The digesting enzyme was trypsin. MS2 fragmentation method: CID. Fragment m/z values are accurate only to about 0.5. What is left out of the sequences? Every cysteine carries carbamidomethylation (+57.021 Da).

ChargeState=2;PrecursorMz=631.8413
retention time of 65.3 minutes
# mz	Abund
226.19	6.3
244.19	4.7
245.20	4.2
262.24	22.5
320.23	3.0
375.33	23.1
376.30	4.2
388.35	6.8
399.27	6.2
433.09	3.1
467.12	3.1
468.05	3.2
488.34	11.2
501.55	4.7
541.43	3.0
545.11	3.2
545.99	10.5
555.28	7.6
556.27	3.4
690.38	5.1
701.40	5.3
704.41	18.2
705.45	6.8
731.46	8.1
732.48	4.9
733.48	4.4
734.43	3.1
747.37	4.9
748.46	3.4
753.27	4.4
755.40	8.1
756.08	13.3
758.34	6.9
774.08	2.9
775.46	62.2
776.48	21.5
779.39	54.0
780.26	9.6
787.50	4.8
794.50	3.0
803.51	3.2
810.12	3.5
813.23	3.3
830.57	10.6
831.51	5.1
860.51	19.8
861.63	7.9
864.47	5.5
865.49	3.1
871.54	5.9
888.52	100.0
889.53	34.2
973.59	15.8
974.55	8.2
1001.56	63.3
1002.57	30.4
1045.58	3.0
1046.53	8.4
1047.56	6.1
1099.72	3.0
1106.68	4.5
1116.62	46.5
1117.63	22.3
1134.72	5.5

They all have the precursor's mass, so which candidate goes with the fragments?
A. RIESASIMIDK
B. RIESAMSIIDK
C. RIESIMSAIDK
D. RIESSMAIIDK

D

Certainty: 99%
Assignments: y_2-H2O 244.19, y_2 262.24, y_3 375.33, y_3 iso1 376.30, b_3 399.27, y_4 488.34, y_5-H2O 541.43, b_5-H2O 555.28, y_6 690.38, b_6 704.41, b_6 iso1 705.45, b_7-NH3 758.34, b_7 775.46, b_7 iso1 776.48, a_8 860.51, y_8 864.47, y_8 iso1 865.49, b_8-NH3 871.54, b_8 888.52, b_8 iso1 889.53, a_9 973.59, b_9 1001.56, b_9 iso1 1002.57, y_10 1106.68, b_10 1116.62, b_10 iso1 1117.63